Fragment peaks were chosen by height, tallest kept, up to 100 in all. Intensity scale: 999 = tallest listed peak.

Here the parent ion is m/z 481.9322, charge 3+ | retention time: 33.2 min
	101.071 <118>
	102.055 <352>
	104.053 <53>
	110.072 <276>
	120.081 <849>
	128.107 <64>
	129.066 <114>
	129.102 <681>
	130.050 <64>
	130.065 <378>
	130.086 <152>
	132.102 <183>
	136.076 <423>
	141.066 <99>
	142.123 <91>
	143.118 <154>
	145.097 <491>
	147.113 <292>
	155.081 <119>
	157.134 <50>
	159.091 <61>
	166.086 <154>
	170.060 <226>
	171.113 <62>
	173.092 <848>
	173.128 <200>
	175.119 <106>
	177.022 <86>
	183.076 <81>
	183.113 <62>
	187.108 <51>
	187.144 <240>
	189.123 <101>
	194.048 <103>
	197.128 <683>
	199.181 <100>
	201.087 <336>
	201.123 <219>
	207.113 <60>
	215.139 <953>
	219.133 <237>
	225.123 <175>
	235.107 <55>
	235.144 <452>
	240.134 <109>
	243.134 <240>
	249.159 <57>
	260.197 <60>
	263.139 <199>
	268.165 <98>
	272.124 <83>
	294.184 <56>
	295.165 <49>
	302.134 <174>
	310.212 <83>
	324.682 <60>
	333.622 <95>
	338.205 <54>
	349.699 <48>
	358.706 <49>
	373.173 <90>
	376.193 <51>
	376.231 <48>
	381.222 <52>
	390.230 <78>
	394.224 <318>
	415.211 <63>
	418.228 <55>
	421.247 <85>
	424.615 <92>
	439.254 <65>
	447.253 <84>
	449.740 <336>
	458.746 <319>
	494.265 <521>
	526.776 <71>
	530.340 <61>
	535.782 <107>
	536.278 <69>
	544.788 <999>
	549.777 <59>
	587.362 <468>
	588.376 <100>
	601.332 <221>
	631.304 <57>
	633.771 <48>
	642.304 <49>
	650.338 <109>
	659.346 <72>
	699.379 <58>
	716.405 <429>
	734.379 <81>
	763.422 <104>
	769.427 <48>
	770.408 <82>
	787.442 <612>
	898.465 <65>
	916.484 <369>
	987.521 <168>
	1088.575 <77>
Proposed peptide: ELITAEAEGNRLK
Reliability: very strong
Precursor error: +1.3 ppm
Explained intensity: 56%
Bonds covered: 10 of 12
Protein match: Testis-specific gene 10 protein (TSGA10, Q9BZW7)
Organism: Homo sapiens
Observed mass: 1442.775 Da
Residues the ladder does not order: E1-L2, N10-R11
Fragment assignments:
102.055 → a1
129.102 → y1-H2O
130.086 → y1-NH3
145.097 → int. TA-CO
147.113 → y1
155.081 → int. TA-H2O
173.092 → int. TA
183.076 → int. AE-H2O
201.087 → int. AE
215.139 → a2
225.123 → b2-H2O
243.134 → b2
260.197 → y2
272.124 → int. AEA
294.184 → y5²⁺
302.134 → int. TAE
338.205 → b3-H2O
349.699 → y6-H2O²⁺
358.706 → y6²⁺
373.173 → int. TAEA
394.224 → y7²⁺
439.254 → b4-H2O
449.740 → y8-H2O²⁺
458.746 → y8²⁺
494.265 → y9²⁺
530.340 → y4
535.782 → y10-H2O²⁺
536.278 → y10-NH3²⁺
544.788 → y10²⁺
587.362 → y5
601.332 → y11²⁺
699.379 → y6-NH3
716.405 → y6
769.427 → y7-H2O
770.408 → y7-NH3
787.442 → y7
916.484 → y8
987.521 → y9
1088.575 → y10

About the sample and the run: Sample from Homo sapiens. Sample conditions: material: ejaculated spermatozoa. The fragmentation method was HCD.